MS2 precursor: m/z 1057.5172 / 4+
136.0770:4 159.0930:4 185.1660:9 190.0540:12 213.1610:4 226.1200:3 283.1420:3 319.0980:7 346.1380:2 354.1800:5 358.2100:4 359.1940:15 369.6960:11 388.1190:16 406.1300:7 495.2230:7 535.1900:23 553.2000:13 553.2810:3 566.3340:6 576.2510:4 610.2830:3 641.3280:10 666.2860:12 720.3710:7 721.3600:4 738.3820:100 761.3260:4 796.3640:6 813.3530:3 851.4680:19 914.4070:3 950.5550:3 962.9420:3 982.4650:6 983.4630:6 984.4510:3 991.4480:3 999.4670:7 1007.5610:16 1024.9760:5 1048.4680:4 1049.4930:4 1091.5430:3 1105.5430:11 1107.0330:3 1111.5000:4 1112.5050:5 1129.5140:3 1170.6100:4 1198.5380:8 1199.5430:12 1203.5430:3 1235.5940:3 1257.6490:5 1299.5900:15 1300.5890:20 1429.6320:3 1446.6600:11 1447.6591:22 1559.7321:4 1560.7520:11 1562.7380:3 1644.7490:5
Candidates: {"IVGPQAPGETC(cam)HIVIDHDGNVPYWEGQSYGVIPPGENPK": "highly likely, 90%"}
Chemical formula: C189H280N50O59S; Cleavages seen: 11 of 38; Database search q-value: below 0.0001; Order taken from the database: I1-V2, G3-A6, P7-V21, P22-Y23, W24-Q27, G30-V31, P34-E36, N37-K39
Interpreted peaks: immonium Y at 136.0770; immonium W at 159.0930; a2 at 185.1660; b2 at 213.1610; internal-PQ at 226.1200; internal-GPQ at 283.1420; internal-GPQA at 354.1800; y3 at 358.2100; y7++ at 369.6960; internal-PPGEN at 495.2230; b6 at 566.3340; internal-PYWE at 576.2510; y6 at 641.3280; y7-H2O at 720.3710; y7-NH3 at 721.3600; y7 at 738.3820; internal-PYWEGQ at 761.3260; y8 at 851.4680; y10 at 1007.5610; b21++ at 1105.5430; y20-H2O++ at 1107.0330; y11 at 1170.6100; b23++ at 1235.5940; y12 at 1257.6490

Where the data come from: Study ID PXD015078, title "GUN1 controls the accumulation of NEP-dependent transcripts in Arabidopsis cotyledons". The sample comes from Arabidopsis thaliana. Conditions of this sample: strain: Col-0; genotype: wild type; material: seedlings (cotyledons); treatment: lincomycin; time: 6 days after sowing; extract: soluble protein fraction. Digestion enzyme: trypsin. Tandem mass spectra were obtained on Q Exactive.